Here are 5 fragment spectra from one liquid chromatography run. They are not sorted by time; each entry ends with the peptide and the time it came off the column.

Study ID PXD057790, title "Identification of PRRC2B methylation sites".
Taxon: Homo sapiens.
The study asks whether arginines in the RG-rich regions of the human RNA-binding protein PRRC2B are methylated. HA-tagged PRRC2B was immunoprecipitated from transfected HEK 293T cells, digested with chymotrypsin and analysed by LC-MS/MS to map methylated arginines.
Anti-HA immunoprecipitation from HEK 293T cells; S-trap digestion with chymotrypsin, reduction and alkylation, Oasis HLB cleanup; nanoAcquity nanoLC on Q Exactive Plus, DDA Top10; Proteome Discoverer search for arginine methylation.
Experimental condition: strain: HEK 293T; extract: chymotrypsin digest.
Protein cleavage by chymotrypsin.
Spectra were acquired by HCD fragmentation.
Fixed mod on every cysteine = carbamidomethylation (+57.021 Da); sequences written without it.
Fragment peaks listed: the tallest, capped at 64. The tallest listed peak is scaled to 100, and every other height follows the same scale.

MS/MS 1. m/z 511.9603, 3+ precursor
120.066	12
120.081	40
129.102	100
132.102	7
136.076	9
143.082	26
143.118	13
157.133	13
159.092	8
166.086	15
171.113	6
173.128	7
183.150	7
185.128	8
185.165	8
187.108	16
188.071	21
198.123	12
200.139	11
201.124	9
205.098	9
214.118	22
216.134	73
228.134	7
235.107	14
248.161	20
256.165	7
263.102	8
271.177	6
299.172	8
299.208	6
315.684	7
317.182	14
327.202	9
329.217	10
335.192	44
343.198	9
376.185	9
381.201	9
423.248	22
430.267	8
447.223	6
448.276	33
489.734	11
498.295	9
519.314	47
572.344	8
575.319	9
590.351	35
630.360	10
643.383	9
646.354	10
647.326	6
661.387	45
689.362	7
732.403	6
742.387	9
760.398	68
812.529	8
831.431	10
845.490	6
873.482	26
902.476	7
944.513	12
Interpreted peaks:
120.07,y1 +T
248.16,y2 +K
335.19,y3 +S
448.28,y4 +I
519.31,y5 +A
590.35,y6 +A
661.39,y7 +A
200.14,b2 +AK
575.32,b5 +DFL
646.35,b6 +A
760.40,b8 +GG
873.48,b9 +I
944.51,b10 +A
317.18,y3-H2O
430.27,y4-H2O
572.34,y6-H2O
643.38,y7-H2O
742.39,b8-H2O
732.40,a8
845.49,a9
143.08,internal-AA
143.12,internal-GI-CO
157.13,internal-LA-CO
171.11,internal-GI
173.13,internal-IS-CO
185.13,internal-LA
198.12,internal-SK-H2O
201.12,internal-IS
214.12,internal-AAA
216.13,internal-SK
228.13,internal-GGI
235.11,internal-DF-CO
256.17,internal-IAA
263.10,internal-DF
299.17,internal-LAGG
327.20,internal-IAAA
329.22,internal-ISK
343.20,internal-AAIS
376.19,internal-DFL
447.22,internal-DFLA
120.08,imm(F)
Interpretation: AKDFLAGGIAAAISKT
ID confidence: very high
tR = 48.9 min

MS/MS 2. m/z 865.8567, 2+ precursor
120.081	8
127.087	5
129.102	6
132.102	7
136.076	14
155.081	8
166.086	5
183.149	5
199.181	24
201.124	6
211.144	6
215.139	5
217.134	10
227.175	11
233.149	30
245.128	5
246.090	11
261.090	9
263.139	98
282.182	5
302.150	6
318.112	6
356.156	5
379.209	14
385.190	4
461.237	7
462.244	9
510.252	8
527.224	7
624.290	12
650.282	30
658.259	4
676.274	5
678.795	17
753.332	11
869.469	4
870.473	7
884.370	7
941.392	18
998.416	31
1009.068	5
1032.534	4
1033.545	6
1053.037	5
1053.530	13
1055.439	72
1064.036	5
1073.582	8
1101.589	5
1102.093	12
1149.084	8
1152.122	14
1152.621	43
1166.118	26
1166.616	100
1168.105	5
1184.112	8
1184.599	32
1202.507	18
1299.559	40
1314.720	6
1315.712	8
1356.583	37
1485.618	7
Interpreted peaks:
166.09,y1 +F
379.21,y3 +GR
510.25,y4 +M
624.29,y5 +N
753.33,y6 +E
884.37,y7 +M
941.39,y8 +G
998.42,y9 +G
1055.44,y10 +G
1202.51,y11 +F
1299.56,y12 +P
650.28,y12^2
1356.58,y13 +G
678.80,y13^2
1485.62,y14 +E
246.09,b3 +GGM
676.27,b7
658.26,b7-H2O
302.15,internal-GPF
318.11,internal-GME
120.08,imm(F)
Interpretation: GGMEGPFGGGMENMGRF
ID confidence: very high
tR = 51.5 min

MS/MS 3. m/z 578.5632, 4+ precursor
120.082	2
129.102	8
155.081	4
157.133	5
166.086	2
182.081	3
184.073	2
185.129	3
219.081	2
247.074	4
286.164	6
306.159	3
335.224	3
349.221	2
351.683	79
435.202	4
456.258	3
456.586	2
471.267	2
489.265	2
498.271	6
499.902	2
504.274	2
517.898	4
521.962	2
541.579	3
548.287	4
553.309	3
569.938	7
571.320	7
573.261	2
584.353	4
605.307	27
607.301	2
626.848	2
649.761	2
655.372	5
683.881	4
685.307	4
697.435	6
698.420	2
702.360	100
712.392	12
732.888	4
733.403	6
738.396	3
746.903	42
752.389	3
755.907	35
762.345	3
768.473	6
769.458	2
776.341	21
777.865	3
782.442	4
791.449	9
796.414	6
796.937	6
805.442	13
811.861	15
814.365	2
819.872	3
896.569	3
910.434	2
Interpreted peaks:
306.16,y2 +RM
435.20,y3 +E
548.29,y4 +I
605.31,y5 +G
702.36,y6 +P
351.68,y6^2
471.27,b4
584.35,b5 +I
697.44,b6 +I
349.22,b6^2
768.47,b7 +A
896.57,b8 +K
655.37,b14^2
683.88,b15^2 +G
456.26,b15^3
712.39,b16^2 +G
755.91,b17^2 +S
504.27,b17^3
805.44,b18^2 +V
746.90,b17-H2O^2
155.08,internal-PG
157.13,internal-IA-CO
185.13,internal-IA
553.31,internal-PGIER
Interpretation: KRGEIIAKQGGGGGGGSVPGIERM
ID confidence: very high
tR = 29.8 min

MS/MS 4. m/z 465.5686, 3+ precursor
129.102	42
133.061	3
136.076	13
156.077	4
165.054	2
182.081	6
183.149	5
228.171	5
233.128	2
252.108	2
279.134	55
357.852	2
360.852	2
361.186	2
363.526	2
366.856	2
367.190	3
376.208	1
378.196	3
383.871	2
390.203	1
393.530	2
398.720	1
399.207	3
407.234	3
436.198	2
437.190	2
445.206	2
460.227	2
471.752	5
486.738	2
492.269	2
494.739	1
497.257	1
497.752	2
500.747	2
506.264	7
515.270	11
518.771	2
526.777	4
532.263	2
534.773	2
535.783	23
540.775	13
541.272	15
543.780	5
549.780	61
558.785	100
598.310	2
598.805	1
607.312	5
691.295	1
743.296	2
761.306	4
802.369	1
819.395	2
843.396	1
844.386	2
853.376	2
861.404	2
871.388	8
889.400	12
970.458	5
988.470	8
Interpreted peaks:
182.08,y1 +Y
279.13,y2 +P
853.38,y7
228.17,b2 +KV
407.23,b7^2
471.75,b8^2 +E
515.27,b9^2 +S
558.79,b10^2 +S
607.31,b11^2 +P
398.72,b7-NH3^2
506.26,b9-H2O^2
549.78,b10-H2O^2
598.31,b11-H2O^2
598.81,b11-NH3^2
136.08,imm(Y)
Interpretation: KVKADRDESSPY
ID confidence: very high
tR = 19.3 min

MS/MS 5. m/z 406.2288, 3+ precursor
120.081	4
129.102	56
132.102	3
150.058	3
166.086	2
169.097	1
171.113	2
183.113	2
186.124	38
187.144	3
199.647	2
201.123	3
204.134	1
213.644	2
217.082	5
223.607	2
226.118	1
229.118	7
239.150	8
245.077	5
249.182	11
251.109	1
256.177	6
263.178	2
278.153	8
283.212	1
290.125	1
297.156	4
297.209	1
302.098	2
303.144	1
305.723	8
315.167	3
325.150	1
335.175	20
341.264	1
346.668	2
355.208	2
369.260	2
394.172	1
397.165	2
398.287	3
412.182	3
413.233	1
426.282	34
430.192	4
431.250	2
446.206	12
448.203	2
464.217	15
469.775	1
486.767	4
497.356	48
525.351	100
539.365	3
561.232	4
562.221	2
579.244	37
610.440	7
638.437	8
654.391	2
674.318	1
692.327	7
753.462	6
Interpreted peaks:
150.06,y1 +M
278.15,y2 +K
335.18,y3 +G
464.22,y4 +E
579.24,y5 +D
290.13,y5^2
692.33,y6 +L
346.67,y6^2
256.18,b2 +VR
369.26,b3 +I
426.28,b4 +G
213.64,b4^2
525.35,b5 +V
263.18,b5^2
638.44,b6 +L
753.46,b7 +D
446.21,y4-H2O
223.61,y4-H2O^2
561.23,y5-H2O
562.22,y5-NH3
674.32,y6-H2O
239.15,b2-NH3
341.26,a3
398.29,a4
497.36,a5
610.44,a6
171.11,internal-IG
186.12,internal-GK
201.12,internal-LD-CO
217.08,internal-DE-CO
229.12,internal-LD
245.08,internal-DE
297.16,internal-EGK-H2O
302.10,internal-DEG
315.17,internal-EGK
430.19,internal-DEGK
Interpretation: VRIGVLDEGKM
ID confidence: very high
tR = 37.8 min